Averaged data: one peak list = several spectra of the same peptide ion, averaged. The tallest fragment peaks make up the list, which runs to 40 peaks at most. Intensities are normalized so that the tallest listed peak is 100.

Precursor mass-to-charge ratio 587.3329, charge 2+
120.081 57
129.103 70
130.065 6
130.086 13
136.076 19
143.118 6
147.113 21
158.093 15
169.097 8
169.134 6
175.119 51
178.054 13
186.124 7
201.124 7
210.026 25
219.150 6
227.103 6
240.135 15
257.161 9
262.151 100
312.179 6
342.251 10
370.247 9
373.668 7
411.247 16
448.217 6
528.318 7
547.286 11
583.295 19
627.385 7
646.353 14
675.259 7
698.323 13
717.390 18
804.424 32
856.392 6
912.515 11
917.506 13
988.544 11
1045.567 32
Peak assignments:
* 175.12 = y1 +R
* 262.15 = y2 +S
* 448.22 = y4 +AD
* 547.29 = y5 +V
* 646.35 = y6 +V
* 717.39 = y7 +A
* 804.42 = y8 +S
* 917.51 = y9 +L
* 988.54 = y10 +A
* 1045.57 = y11 +G
* 186.12 = b2 +KG
* 257.16 = b3 +A
* 370.25 = b4 +L
* 528.32 = b6 +SA
* 627.39 = b7 +V
* 912.52 = b10 +VAD
* 158.09 = y1-NH3
* 169.10 = b2-NH3
* 240.14 = b3-NH3
* 342.25 = a4
* 201.12 = LS internal
First choice: KGALSAVVADSR (prob. 99%)
Mods: none; Theoretical neutral mass: 1172.6513 Da; Intensity explained: 55%; Cleavages seen: 10 of 11; From protein: Large ribosomal subunit protein uL10 (rplJ, P0A7J3); Position in protein: 20-31; Taxon: Escherichia coli

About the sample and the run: Sampled organism(s): Escherichia coli. These are HCD spectra.